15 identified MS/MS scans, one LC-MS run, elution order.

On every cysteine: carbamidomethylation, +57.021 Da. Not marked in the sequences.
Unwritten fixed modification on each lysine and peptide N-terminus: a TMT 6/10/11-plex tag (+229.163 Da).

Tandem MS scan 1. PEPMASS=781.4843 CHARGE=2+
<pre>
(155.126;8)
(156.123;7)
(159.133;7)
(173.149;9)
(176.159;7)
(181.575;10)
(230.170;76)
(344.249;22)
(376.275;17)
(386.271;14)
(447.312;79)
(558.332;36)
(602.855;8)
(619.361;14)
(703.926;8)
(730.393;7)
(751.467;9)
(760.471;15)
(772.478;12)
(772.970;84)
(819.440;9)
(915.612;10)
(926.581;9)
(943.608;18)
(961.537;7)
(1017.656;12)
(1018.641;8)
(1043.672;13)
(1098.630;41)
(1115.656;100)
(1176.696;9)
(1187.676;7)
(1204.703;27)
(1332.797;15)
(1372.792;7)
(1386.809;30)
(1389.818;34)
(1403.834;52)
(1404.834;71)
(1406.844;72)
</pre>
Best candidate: RKAEGDAK - 99%
Monoisotopic mass: 1560.9556 Da
Peak assignments:
230.170,cleaved tag
376.275,y1
386.271,b1
447.312,y2
558.332,b6^2
619.361,y4
730.393,y5-18
772.478,prec-18^2
772.970,prec-17^2
819.440,y6
915.612,a4
926.581,b4-17
943.608,b4
1098.630,b6-17
1115.656,b6
1176.696,y7

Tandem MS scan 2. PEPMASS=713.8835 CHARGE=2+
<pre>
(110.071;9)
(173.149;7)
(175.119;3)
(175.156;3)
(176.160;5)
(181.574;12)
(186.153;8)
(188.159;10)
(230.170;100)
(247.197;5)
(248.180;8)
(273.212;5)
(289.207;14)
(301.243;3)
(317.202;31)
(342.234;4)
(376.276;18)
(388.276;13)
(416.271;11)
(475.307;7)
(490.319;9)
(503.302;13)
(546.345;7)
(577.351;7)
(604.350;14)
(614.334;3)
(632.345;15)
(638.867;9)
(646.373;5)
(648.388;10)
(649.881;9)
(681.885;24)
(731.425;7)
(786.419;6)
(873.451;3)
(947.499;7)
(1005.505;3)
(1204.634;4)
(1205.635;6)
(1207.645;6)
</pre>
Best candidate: SVSEM[Oxidation]ASNK - 99%
Monoisotopic mass: 1425.7539 Da
Peak assignments:
230.170,cleaved tag
289.207,a1
317.202,b1
376.276,y1
388.276,a2
416.271,b2
475.307,a3
490.319,y2
503.302,b3
577.351,y3
604.350,a4
614.334,b4-18
632.345,b4
648.388,y4
681.885,prec-64^2
731.425,y5-64
786.419,b6-64
873.451,b7-64
947.499,y7-64

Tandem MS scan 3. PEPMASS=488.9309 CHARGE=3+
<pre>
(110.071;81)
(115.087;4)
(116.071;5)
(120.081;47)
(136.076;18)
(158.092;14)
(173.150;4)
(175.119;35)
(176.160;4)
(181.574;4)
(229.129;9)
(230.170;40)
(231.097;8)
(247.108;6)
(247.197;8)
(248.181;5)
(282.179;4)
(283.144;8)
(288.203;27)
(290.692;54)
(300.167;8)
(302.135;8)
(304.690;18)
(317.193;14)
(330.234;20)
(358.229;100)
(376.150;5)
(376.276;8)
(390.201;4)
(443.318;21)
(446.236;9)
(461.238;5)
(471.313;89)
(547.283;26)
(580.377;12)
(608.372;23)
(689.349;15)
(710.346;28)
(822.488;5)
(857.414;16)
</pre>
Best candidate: QLHFYTEAAR - 99%
Monoisotopic mass: 1463.7724 Da
Peak assignments:
110.071,imm. H
120.081,imm. F
136.076,imm. Y
158.092,y1-17
175.119,y1
229.129,y2-17
230.170,cleaved tag
231.097,int TE
300.167,y3-17
302.135,int TEA
304.690,b3^2
317.193,y3
330.234,a1
358.229,b1
443.318,a2
446.236,y4
471.313,b2
547.283,y5
580.377,a3
608.372,b3
710.346,y6
857.414,y7

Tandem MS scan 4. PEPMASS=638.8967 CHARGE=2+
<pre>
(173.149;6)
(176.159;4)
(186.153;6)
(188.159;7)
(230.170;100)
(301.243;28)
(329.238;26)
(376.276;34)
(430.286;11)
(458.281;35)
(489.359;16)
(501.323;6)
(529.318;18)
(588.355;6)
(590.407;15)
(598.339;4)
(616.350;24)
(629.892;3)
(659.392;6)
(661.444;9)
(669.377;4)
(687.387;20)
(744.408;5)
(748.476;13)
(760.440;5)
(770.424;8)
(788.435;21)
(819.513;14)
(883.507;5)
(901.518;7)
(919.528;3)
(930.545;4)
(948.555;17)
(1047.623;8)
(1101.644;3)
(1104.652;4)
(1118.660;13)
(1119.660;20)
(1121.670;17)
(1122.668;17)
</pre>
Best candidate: VEASATLK - 99%
Monoisotopic mass: 1275.7804 Da
Peak assignments:
230.170,cleaved tag
301.243,a1
329.238,b1
376.276,y1
430.286,a2
458.281,b2
489.359,y2
501.323,a3
529.318,b3
588.355,a4
590.407,y3
598.339,b4-18
616.350,b4
629.892,prec-18^2
659.392,a5
661.444,y4
669.377,b5-18
687.387,b5
748.476,y5
760.440,a6
770.424,b6-18
788.435,b6
819.513,y6
883.507,b7-18
901.518,b7
930.545,y7-18
948.555,y7

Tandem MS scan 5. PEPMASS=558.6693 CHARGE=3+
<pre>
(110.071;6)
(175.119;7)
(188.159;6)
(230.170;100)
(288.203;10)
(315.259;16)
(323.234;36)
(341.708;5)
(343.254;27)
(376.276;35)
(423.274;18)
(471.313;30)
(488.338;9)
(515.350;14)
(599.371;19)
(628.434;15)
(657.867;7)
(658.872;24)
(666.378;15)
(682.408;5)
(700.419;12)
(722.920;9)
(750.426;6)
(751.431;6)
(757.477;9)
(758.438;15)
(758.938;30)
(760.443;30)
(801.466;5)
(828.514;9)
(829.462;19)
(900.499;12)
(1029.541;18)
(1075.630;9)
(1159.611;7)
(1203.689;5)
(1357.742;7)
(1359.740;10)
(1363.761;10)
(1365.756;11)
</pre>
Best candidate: LQQTEAELRK - 99%
Monoisotopic mass: 1672.9878 Da
Peak assignments:
230.170,cleaved tag
315.259,a1
323.234,y3^2
343.254,b1
376.276,y1
423.274,y5^2
471.313,b2
515.350,y2-17
599.371,b3
628.434,y3-17
657.867,y9-17^2
666.378,y9^2
682.408,b4-18
700.419,b4
757.477,y4-17
801.466,a5
828.514,y5-17
829.462,b5
900.499,b6
1029.541,b7
1075.630,y7
1203.689,y8

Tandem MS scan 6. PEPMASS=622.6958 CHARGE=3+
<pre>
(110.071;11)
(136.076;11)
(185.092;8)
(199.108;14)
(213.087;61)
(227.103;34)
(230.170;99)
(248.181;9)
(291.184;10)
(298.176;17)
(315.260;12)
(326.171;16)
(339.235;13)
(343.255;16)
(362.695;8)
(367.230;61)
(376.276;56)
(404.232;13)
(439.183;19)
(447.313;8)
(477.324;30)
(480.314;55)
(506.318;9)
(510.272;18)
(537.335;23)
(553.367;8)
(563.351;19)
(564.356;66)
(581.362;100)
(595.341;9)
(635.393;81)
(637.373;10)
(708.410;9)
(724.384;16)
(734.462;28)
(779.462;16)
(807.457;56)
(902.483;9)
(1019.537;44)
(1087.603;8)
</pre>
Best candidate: HLTPEPDIVASTK - 99%
Monoisotopic mass: 1865.0664 Da
Peak assignments:
110.071,imm. H
185.092,int PD-28
199.108,int TP
213.087,int PD
227.103,int PE
230.170,cleaved tag
291.184,b3^2
326.171,int PDI
339.235,a1
367.230,b1
376.276,y1
404.232,b5^2
439.183,int PEPD
477.324,y2
480.314,b2
510.272,b7^2
553.367,a3
563.351,b3-18
564.356,y3
581.362,b3
635.393,y4
734.462,y5
779.462,a5
807.457,b5
1019.537,b7

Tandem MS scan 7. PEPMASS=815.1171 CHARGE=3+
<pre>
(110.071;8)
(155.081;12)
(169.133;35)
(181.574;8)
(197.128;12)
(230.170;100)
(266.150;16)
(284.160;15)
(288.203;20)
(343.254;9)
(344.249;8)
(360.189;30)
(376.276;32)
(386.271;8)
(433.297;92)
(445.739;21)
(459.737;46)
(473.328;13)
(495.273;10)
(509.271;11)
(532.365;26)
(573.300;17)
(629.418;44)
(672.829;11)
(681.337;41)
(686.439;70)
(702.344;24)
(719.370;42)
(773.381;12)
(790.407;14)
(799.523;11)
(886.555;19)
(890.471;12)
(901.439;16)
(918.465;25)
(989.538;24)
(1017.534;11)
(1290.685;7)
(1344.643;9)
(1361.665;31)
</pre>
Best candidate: RMSDAQVQTDPVSIGPVGK - 99%
Monoisotopic mass: 2442.3306 Da
Peak assignments:
155.081,int GP
169.133,int PV-28
197.128,int PV
230.170,cleaved tag
266.150,int PVS-18
284.160,int PVS
360.189,b4^2
376.276,y1
386.271,b1
433.297,y2
459.737,b6^2
509.271,b7^2
532.365,y3
573.300,b8^2
629.418,y4
672.829,b10-17^2
681.337,b10^2
686.439,y5
702.344,b4-17
719.370,b4
773.381,b5-17
790.407,b5
799.523,y6
886.555,y7
890.471,a6
901.439,b6-17
918.465,b6
989.538,a7
1017.534,b7
1344.643,b10-17
1361.665,b10

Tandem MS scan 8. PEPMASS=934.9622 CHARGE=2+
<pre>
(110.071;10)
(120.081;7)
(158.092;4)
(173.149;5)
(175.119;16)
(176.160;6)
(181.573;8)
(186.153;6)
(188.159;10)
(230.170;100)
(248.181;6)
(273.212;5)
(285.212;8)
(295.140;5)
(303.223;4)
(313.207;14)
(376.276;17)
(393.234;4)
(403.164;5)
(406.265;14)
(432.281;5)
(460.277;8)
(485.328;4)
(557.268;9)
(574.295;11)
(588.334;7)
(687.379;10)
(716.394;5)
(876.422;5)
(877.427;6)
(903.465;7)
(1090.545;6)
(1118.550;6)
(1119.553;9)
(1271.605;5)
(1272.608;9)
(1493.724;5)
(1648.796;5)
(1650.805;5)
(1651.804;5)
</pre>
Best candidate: M[Oxidation]FQQCLELPSQSR - 90%
Monoisotopic mass: 1867.9123 Da
Peak assignments:
120.081,imm. F
158.092,y1-17
175.119,y1
230.170,cleaved tag
460.277,b2-64
557.268,y5-17
574.295,y5
588.334,b3-64
687.379,y6
716.394,b4-64
876.422,b5-64
1118.550,b7-64

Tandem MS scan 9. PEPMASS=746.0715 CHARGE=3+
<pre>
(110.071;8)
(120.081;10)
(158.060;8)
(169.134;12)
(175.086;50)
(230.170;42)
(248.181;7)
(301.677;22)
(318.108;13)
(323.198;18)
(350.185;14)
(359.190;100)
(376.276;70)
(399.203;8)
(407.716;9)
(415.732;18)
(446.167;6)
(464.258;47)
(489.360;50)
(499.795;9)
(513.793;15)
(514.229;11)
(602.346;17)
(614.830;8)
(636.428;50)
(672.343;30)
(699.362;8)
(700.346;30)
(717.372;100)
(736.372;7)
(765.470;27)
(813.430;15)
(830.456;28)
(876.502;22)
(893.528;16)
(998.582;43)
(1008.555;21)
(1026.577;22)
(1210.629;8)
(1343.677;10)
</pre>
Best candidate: RLEHFCRDFELQK - 90%
Monoisotopic mass: 2235.1988 Da
Peak assignments:
110.071,imm. H
120.081,imm. F
230.170,cleaved tag
376.276,y1
614.830,b7^2
672.343,b8^2
736.372,y9^2
876.502,y5-17
893.528,y5
1008.555,y6
1210.629,b7-18
1343.677,b8

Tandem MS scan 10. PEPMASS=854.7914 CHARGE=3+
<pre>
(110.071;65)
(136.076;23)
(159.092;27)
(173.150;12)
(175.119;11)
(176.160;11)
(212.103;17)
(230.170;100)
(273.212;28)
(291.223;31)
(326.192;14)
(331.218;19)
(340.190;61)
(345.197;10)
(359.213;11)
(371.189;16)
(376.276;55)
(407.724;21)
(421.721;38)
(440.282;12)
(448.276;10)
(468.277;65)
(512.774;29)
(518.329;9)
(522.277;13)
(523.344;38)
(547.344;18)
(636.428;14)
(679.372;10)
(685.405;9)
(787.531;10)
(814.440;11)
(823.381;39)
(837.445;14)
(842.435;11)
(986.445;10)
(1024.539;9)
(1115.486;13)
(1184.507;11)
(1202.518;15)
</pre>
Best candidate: THPNYISIINEDGNEIFK - 90%
Monoisotopic mass: 2561.3531 Da
Peak assignments:
110.071,imm. H
136.076,imm. Y
212.103,int PN
230.170,cleaved tag
331.218,b1
340.190,b4^2
376.276,y1
421.721,b5^2
440.282,a2
468.277,b2
512.774,b7-18^2
523.344,y2
636.428,y3
679.372,b4
814.440,a5
842.435,b5
1024.539,b7-18
Probable co-eluting peptide: EYWDYESHVVEWGNQDDYQLVRK [z=4] - b2 522.277, b4 823.381, b5 986.445, b6 1115.486, b7 1202.518

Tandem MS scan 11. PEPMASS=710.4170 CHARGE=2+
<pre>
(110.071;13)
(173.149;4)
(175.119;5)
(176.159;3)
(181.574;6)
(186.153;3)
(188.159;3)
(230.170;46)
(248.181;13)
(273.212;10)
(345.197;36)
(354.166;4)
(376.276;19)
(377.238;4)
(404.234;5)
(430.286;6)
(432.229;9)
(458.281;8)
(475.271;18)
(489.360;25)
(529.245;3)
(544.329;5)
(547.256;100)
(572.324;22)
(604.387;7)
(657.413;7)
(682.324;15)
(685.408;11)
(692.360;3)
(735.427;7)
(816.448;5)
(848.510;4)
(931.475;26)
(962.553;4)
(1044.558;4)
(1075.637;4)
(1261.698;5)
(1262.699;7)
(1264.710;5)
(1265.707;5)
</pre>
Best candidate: DLNLMDIK - 99%
Monoisotopic mass: 1418.8209 Da
Peak assignments:
230.170,cleaved tag
345.197,b1
376.276,y1
430.286,a2
458.281,b2
489.360,y2
544.329,a3
572.324,b3
604.387,y3
657.413,a4
685.408,b4
735.427,y4
816.448,b5
848.510,y5
931.475,b6
962.553,y6
1044.558,b7
1075.637,y7

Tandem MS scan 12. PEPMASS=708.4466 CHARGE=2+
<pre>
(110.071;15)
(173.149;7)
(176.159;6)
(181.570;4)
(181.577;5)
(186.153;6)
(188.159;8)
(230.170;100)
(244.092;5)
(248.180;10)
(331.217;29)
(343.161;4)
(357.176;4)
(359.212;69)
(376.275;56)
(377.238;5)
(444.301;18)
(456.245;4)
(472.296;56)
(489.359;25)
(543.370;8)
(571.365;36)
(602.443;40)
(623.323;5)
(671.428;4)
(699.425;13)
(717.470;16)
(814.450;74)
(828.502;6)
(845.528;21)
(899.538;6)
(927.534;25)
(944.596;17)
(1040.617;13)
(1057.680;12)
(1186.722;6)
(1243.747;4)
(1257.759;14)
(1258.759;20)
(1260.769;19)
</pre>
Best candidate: ELVQDLLK - 99%
Monoisotopic mass: 1414.8801 Da
Peak assignments:
230.170,cleaved tag
244.092,int QD
331.217,a1
343.161,int VQD
357.176,int QDL
359.212,b1
376.275,y1
444.301,a2
456.245,int LVQD
472.296,b2
489.359,y2
543.370,a3
571.365,b3
602.443,y3
671.428,a4
699.425,b4
717.470,y4
814.450,b5
828.502,y5-17
845.528,y5
899.538,a6
927.534,b6
944.596,y6
1040.617,b7
1057.680,y7

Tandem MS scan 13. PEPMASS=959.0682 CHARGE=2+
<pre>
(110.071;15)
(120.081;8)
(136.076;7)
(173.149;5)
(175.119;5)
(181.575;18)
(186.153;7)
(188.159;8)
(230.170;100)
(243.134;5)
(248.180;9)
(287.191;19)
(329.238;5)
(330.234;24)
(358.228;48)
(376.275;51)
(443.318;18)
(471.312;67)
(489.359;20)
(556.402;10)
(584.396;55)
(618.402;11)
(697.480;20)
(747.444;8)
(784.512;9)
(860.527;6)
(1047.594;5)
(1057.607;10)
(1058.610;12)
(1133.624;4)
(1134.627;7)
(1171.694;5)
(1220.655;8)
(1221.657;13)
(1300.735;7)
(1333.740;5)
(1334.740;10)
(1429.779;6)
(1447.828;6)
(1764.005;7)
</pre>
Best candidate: GALLLSSGELEELK - 99%
Monoisotopic mass: 1916.1236 Da
Peak assignments:
230.170,cleaved tag
243.134,int EL
287.191,b1
330.234,a2
358.228,b2
376.275,y1
443.318,a3
471.312,b3
489.359,y2
556.402,a4
584.396,b4
618.402,y3
697.480,b5
747.444,y4
784.512,b6
860.527,y5
1057.607,b9
1058.610,b9 iso1
1133.624,y8
1220.655,y9
1333.740,y10

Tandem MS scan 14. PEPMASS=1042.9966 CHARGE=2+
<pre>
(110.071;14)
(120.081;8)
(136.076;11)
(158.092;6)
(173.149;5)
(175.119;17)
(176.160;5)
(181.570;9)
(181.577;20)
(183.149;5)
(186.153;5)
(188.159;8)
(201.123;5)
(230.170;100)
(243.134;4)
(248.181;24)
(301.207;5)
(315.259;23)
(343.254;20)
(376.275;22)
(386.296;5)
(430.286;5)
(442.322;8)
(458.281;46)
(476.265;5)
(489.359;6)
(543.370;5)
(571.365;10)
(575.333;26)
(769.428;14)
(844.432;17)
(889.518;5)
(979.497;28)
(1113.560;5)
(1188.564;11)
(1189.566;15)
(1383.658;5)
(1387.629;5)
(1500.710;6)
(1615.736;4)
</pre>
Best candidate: LDLM[Oxidation]DAGTDAM[Oxidation]DVLMGR - 90%
Monoisotopic mass: 2083.9791 Da
Peak assignments:
158.092,y1-17
175.119,y1
230.170,cleaved tag
315.259,a1
343.254,b1
430.286,a2
458.281,b2
476.265,y4
543.370,a3
571.365,b3
575.333,y5
769.428,b5-64
844.432,y8-64
1113.560,b9-64
1188.564,y12-64
1189.566,y12-64 iso1

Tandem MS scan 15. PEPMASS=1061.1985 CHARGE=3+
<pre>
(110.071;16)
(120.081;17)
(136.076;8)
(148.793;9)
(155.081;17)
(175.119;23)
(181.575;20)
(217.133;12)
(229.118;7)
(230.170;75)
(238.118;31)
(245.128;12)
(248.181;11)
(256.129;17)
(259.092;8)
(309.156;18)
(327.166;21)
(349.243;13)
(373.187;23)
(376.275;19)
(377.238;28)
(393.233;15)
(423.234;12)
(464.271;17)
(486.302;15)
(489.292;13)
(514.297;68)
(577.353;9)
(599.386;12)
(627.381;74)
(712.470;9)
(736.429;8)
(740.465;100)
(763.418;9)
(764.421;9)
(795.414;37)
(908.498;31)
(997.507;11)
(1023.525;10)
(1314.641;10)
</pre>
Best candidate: FHLLPGTAVEEAEEDGSFDLPFQFTR - 90%
Monoisotopic mass: 3180.5607 Da
Peak assignments:
110.071,imm. H
120.081,imm. F
155.081,int PG
175.119,y1
217.133,int PF-28
229.118,int VE
230.170,cleaved tag
238.118,int PGT-18
245.128,int PF
256.129,int PGT
259.092,int EE
327.166,int PGTA
349.243,a1
373.187,int PFQ
377.238,b1
423.234,y3
486.302,a2
489.292,b7-18^2
514.297,b2
599.386,a3
627.381,b3
712.470,a4
740.465,b4
795.414,y6
908.498,y7
1023.525,y8
1314.641,y11

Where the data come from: The sample was sourced from Mus musculus. Protein digestion was performed with trypsin. These are HCD spectra acquired on Orbitrap Eclipse.